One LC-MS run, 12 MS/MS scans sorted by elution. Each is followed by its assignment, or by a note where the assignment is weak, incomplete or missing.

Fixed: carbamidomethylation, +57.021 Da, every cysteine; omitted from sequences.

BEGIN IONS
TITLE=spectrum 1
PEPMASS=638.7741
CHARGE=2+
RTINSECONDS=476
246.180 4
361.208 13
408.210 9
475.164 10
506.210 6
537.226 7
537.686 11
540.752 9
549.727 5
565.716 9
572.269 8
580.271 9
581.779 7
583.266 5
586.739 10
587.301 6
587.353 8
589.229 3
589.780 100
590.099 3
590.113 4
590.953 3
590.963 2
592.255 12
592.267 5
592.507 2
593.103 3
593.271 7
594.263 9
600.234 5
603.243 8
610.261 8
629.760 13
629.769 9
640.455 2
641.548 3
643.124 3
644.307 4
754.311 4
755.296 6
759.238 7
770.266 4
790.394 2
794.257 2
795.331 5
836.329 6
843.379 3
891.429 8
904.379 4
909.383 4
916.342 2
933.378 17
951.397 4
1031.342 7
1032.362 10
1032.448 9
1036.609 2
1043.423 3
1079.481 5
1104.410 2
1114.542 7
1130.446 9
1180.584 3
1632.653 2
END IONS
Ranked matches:
#1 NRHDS(+79.97)PEDVK [confident, 98%]
Peptide ends: one end was not made by the enzyme
Peaks accounted for: 246.180 (y2) | 361.208 (y3) | 408.210 (b3) | 506.210 (b4-NH3) | 565.716 (b9²⁺) | 587.301 (y5) | 589.780 (p-H3PO4²⁺) | 592.255 (b5-H3PO4) | 629.769 (p-H2O²⁺) | 754.311 (y6) | 770.266 (b6-NH3) | 916.342 (b7) | 933.378 (b8-H3PO4) | 1031.342 (b8) | 1032.448 (b9-H3PO4) | 1130.446 (b9)

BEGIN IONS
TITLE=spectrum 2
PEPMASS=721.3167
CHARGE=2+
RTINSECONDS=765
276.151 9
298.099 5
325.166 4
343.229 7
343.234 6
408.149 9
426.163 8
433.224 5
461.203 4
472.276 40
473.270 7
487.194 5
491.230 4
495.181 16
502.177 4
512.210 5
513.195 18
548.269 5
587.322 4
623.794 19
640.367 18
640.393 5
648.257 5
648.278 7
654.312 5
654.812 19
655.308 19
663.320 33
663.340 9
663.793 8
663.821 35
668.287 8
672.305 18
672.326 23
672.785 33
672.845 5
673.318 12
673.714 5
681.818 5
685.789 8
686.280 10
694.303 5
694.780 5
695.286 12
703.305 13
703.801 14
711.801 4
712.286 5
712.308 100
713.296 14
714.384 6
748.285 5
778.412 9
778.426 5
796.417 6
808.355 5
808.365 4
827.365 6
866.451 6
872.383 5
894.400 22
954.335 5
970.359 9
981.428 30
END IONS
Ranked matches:
#1 QGSSTSSS(+79.97)PAPVEK [tentative, 45%]
#2 QGSSTSS(+79.97)SPAPVEK [doubtful, 10%]
Peaks accounted for for the first candidate: 276.151 (y2) | 461.203 (b5) | 472.276 (y4) | 640.367 (y6) | 648.278 (y13-H2O²⁺) | 672.326 (p-H3PO4²⁺) | 712.308 (p-H2O²⁺) | 796.417 (y8-H3PO4) | 872.383 (b10-H3PO4) | 894.400 (y8) | 970.359 (b10) | 981.428 (y9)

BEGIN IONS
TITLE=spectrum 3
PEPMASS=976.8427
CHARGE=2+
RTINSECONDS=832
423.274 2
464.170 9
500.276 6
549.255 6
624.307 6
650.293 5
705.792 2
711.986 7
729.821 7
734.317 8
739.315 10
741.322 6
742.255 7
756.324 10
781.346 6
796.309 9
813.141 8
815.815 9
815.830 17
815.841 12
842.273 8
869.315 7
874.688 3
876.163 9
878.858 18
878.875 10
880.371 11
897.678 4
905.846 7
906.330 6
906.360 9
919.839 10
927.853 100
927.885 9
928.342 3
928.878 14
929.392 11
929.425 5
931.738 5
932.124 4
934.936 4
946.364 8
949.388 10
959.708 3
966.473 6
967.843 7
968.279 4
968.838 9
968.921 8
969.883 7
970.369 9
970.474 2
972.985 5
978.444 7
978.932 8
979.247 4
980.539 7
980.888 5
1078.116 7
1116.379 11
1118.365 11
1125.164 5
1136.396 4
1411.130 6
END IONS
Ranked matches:
#1 RKPS(+79.97)TS(+79.97)DDS(+79.97)DSNFEK [tentative, 40%]
#2 RKPST(+79.97)S(+79.97)DDS(+79.97)DSNFEK [doubtful, 5%]
#3 RKPS(+79.97)T(+79.97)SDDS(+79.97)DSNFEK [doubtful, 5%]
Peaks accounted for for the first candidate: 549.255 (b4) | 624.307 (y5) | 650.293 (b5) | 739.315 (y6) | 906.330 (y7) | 927.853 (p-H3PO4²⁺) | 949.388 (b8-H3PO4) | 967.843 (p-H2O²⁺) | 1116.379 (b9-H3PO4) | 1118.365 (y9-H2O) | 1136.396 (y9)

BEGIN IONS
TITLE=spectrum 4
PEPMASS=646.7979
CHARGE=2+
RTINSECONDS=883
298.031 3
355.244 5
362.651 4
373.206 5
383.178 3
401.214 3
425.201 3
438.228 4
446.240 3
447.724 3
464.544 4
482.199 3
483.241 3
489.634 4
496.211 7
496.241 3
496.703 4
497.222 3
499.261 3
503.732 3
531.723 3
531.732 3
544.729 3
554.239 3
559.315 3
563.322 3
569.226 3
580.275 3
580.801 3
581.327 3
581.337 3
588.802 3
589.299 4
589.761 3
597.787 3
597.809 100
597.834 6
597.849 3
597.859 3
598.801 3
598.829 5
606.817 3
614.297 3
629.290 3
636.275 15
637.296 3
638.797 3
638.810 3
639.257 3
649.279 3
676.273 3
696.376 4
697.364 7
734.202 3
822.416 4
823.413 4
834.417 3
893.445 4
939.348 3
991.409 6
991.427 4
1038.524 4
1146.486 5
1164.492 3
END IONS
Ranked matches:
#1 RVVPEDGS(+79.97)PEK [leaning, 70%]
Peaks accounted for: 355.244 (b3) | 373.206 (y3) | 563.322 (b5-H2O) | 581.337 (b5) | 597.809 (p-H3PO4²⁺) | 822.416 (b8-H3PO4) | 1146.486 (b10)

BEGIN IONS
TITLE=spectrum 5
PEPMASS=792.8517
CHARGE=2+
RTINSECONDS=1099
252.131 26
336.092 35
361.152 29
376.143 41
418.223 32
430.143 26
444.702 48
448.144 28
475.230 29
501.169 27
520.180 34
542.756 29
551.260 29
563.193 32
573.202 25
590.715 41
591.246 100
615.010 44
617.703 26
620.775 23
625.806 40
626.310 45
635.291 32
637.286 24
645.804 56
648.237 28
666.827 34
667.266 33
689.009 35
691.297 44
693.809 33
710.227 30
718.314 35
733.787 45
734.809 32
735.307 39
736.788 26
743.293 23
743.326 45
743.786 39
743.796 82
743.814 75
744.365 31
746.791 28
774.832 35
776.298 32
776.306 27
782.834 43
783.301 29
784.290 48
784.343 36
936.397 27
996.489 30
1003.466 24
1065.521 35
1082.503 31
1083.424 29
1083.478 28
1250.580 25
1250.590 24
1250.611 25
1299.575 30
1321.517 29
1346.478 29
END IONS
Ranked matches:
#1 PGT(+79.97)PSAEGGSTSSTLR [doubtful, 35%]
#2 PGTPS(+79.97)AEGGSTSSTLR [doubtful, 10%]
Peaks accounted for for the first candidate: 336.092 (b3) | 520.180 (b5) | 573.202 (b6-H2O) | 666.827 (y14-H3PO4²⁺) | 735.307 (y15-H2O²⁺) | 784.343 (p-NH3²⁺) | 1065.521 (y11)

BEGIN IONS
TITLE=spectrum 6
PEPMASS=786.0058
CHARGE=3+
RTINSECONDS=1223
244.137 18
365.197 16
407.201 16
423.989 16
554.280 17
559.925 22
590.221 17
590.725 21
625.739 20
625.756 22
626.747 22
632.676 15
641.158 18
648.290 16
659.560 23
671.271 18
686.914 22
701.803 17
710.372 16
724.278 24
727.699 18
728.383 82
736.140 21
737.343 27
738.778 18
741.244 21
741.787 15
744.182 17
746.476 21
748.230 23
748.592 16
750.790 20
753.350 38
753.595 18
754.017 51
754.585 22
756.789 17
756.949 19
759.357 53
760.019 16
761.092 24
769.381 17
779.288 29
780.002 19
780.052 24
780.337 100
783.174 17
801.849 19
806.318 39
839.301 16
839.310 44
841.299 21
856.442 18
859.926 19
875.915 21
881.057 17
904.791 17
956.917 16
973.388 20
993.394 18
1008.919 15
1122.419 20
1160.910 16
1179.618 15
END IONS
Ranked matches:
#1 RSS(+79.97)AGGGGEPGEGAYSQPGYHVR [tentative, 45%]
#2 RS(+79.97)SAGGGGEPGEGAYSQPGYHVR [doubtful, 35%]
Peaks accounted for for the first candidate: 244.137 (b2) | 590.221 (b13²⁺) | 590.725 (b13²⁺ iso1) | 625.739 (b14²⁺) | 701.803 (b16-H3PO4²⁺) | 728.383 (y6) | 741.787 (b16-H2O²⁺) | 750.790 (b16²⁺) | 753.350 (p-H3PO4³⁺) | 759.357 (y14²⁺) | 780.002 (p-H2O³⁺) | 780.337 (p-NH3³⁺) | 806.318 (b17-NH3²⁺) | 839.301 (b9) | 856.442 (y7) | 973.388 (b20²⁺) | 1122.419 (b12)

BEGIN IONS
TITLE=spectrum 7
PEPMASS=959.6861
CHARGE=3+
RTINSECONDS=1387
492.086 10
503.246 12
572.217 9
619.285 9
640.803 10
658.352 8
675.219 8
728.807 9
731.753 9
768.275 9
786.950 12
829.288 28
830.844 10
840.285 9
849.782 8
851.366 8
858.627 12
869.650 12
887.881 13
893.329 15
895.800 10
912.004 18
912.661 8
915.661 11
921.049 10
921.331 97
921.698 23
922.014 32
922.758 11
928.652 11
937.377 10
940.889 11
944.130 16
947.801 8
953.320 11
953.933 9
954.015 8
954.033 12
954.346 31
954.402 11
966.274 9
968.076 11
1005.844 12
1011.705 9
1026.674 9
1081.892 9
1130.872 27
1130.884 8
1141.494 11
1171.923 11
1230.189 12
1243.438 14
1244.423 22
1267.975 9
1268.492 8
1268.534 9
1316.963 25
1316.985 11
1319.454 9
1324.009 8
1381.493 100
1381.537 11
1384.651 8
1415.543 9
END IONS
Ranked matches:
#1 DTHEDHDTSTENTDES(+79.97)NHDPQFEP [doubtful, 20%]
#2 DTHEDHDTS(+79.97)TENTDESNHDPQFEP [doubtful, 15%]
#3 DT(+79.97)HEDHDTSTENTDESNHDPQFEP [doubtful, 10%]
#4 DTHEDHDT(+79.97)STENTDESNHDPQFEP [doubtful, 5%]
Peaks accounted for for the first candidate: 851.366 (y7-H2O) | 947.801 (b16²⁺) | 954.015 (p-NH3³⁺) | 1081.892 (b19-H3PO4²⁺) | 1130.884 (b19²⁺) | 1243.438 (b21²⁺) | 1267.975 (b22-H3PO4²⁺) | 1316.963 (b22²⁺) | 1381.493 (b23²⁺)

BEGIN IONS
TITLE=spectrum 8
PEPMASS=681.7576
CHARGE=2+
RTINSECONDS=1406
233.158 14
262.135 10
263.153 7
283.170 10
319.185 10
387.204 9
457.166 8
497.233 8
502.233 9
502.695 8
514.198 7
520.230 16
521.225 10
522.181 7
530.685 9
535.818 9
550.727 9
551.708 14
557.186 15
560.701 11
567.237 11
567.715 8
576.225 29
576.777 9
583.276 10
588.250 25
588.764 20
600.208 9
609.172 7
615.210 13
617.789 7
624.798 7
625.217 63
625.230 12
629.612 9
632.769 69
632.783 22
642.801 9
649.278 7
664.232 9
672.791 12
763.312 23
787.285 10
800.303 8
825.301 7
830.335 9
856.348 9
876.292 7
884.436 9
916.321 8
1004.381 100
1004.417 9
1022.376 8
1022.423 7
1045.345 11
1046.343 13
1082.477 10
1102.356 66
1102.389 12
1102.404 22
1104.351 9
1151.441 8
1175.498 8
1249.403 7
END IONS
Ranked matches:
#1 LFGS(+79.97)DNEEEDK [confident, 99%]
Peptide ends: one end was not made by the enzyme
Peaks accounted for: 262.135 (y2) | 387.204 (b4-H3PO4) | 502.233 (b5-H3PO4) | 502.695 (y9-H3PO4²⁺) | 520.230 (y4) | 576.225 (y10-H3PO4²⁺) | 600.208 (b5) | 625.217 (y10²⁺) | 632.769 (p-H3PO4²⁺) | 649.278 (y5) | 763.312 (y6) | 1004.381 (y9-H3PO4) | 1045.345 (y8) | 1046.343 (y8 iso1) | 1102.356 (y9) | 1151.441 (y10-H3PO4) | 1249.403 (y10)

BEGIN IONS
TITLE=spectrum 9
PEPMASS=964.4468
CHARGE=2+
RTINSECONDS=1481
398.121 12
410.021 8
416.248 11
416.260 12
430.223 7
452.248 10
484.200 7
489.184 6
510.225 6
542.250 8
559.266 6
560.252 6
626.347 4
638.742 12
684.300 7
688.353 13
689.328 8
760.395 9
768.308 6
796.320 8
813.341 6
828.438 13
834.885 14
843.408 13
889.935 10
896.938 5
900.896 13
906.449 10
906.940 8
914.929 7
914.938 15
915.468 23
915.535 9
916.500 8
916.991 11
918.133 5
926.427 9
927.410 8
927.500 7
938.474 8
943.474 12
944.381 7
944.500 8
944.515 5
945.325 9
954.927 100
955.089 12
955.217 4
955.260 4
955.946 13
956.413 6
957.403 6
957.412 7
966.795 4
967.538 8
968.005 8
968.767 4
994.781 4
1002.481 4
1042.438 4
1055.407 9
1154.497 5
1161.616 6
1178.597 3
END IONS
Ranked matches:
#1 KTEAELSQDLETS(+79.97)PTAK [leaning, 75%]
#2 KTEAELSQDLET(+79.97)SPTAK [doubtful, 10%]
Peaks accounted for for the first candidate: 416.248 (y4) | 430.223 (b4) | 542.250 (b5-NH3) | 559.266 (b5) | 684.300 (y6) | 796.320 (y7-NH3) | 813.341 (y7) | 828.438 (y8-H3PO4) | 915.468 (p-H3PO4²⁺) | 926.427 (y8) | 943.474 (y9-H3PO4) | 955.946 (p-NH3²⁺) | 1002.481 (b9)

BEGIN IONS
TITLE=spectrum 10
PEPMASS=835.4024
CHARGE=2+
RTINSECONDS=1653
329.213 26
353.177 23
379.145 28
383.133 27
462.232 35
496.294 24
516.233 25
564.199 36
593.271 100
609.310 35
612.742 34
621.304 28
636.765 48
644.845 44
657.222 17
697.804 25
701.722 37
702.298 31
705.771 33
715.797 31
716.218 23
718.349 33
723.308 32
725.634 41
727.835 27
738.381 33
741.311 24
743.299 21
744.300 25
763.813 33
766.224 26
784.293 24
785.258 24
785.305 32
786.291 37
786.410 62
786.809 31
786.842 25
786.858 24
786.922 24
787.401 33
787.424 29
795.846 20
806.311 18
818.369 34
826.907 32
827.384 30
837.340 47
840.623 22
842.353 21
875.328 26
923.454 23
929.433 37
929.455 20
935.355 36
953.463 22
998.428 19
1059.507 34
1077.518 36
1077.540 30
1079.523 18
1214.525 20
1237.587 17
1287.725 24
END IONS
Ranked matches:
#1 SKS(+79.97)PIPGQGYLGTER [doubtful, 35%]
#2 S(+79.97)KSPIPGQGYLGTER [doubtful, 5%]
Peaks accounted for for the first candidate: 383.133 (b3) | 462.232 (y4) | 593.271 (b5) | 727.835 (y13²⁺) | 738.381 (y6) | 786.410 (p-H3PO4²⁺) | 923.454 (y8) | 1077.540 (y10)

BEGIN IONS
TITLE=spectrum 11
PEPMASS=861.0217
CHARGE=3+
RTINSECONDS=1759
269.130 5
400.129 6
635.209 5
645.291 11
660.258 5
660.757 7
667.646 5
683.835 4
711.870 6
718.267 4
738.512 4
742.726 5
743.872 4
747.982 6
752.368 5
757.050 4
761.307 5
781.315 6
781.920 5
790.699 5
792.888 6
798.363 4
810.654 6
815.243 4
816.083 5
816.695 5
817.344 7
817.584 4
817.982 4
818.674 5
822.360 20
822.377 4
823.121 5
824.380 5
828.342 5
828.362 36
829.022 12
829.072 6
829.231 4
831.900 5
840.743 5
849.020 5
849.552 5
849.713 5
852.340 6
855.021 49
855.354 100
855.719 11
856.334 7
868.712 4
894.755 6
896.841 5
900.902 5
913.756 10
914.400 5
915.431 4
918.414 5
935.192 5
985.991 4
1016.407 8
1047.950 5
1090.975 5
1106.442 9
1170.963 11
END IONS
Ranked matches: unassigned

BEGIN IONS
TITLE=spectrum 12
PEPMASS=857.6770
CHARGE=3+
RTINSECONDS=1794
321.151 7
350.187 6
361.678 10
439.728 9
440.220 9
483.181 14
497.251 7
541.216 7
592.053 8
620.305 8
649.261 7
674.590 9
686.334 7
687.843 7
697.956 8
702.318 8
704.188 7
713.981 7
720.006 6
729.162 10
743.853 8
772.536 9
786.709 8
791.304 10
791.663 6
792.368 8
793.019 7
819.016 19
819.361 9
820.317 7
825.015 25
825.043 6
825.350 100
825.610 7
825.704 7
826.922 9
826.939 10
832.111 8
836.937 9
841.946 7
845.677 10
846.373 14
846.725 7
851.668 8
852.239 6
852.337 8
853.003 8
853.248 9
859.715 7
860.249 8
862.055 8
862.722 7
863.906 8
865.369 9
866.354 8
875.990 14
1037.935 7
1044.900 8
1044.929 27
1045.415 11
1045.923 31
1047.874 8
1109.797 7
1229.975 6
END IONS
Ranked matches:
#1 LSTT(+79.97)PS(+79.97)PTSS(+79.97)LHEDGVEDFRR [doubtful, 15%]
#2 LSTT(+79.97)PS(+79.97)PTS(+79.97)SLHEDGVEDFRR [doubtful, 15%]
#3 LS(+79.97)TTPS(+79.97)PTSS(+79.97)LHEDGVEDFRR [doubtful, 10%]
#4 LS(+79.97)TTPS(+79.97)PTS(+79.97)SLHEDGVEDFRR [doubtful, 10%]
Peaks accounted for for the first candidate: 361.678 (y5²⁺) | 439.728 (y7²⁺) | 483.181 (b4) | 497.251 (y8²⁺) | 649.261 (b6-H3PO4) | 825.015 (p-H3PO4³⁺) | 851.668 (p-H2O³⁺) | 863.906 (y15-H3PO4²⁺) | 1044.929 (y17²⁺)

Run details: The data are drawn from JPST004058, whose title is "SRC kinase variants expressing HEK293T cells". The analysed material came from Homo sapiens. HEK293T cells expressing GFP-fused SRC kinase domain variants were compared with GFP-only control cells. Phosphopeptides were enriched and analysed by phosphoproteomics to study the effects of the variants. Sample conditions: strain: HEK293T; material: cell lysate; extract: TiO2 phosphopeptide enrichment. The digesting enzyme was trypsin.